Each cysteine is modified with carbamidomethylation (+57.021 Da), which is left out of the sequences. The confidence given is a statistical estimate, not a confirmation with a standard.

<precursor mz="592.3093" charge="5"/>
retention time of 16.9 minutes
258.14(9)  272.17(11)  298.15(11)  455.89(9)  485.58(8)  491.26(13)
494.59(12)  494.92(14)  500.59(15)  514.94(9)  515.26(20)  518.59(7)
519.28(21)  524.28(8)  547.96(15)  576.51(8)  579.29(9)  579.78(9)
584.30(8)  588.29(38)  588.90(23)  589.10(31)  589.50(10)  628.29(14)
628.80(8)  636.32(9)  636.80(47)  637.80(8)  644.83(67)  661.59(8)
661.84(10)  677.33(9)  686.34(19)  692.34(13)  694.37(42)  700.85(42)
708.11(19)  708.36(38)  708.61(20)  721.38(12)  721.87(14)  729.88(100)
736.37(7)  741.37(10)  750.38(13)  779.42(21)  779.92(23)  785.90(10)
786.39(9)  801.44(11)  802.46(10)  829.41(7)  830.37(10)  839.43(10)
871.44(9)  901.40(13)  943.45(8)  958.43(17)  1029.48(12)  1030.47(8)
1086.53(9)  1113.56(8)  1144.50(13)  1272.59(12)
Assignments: 729.88: y(13)++ | 644.83: y(11)++ | 636.80: b(10)++ | 694.37: y(12)++ | 700.85: b(11)++ | 588.29: y(10)++ | 589.10: prec-NH3^5 M+1 | 588.90: prec-NH3^5 | 779.92: y(14)++ M+1 | 779.42: y(14)++ | 515.26: b(8)++ | 500.59: b(12)+++ | 628.29: b(10)-NH3++ | 750.38: b(12)++ | 692.34: b(11)-NH3++ | 721.38: y(13)-NH3++ | 1272.59: b(10) | 298.15: b(2)-NH3 | 785.90: b(13)++ | 741.37: b(12)-H2O++ | 636.32: y(11)-NH3++ | 871.44: b(22)+++ | 258.14: y(2)-NH3 | 579.78: y(10)-NH3++ | 579.29: b(9)++ | 943.45: y(8)-NH3 | 524.28: b(13)+++ | 829.41: y(7)-NH3
Best match: KWQVSREDQDKVAVLSQNRTENAQK
Confidence: probable
Modifications: none
Theoretical neutral mass: 2956.5115 Da
Protein: Acetyl-CoA acetyltransferase, cytosolic (ACAT2, Q9BWD1)
Residues whose order the peaks leave open: K1-D8, S16-N22, A23-K25

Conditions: The sample comes from Homo sapiens. The sample: material: extracellular vesicles from monocyte-derived macrophages. The proteins were cleaved with trypsin. MS2 fragmentation method: HCD.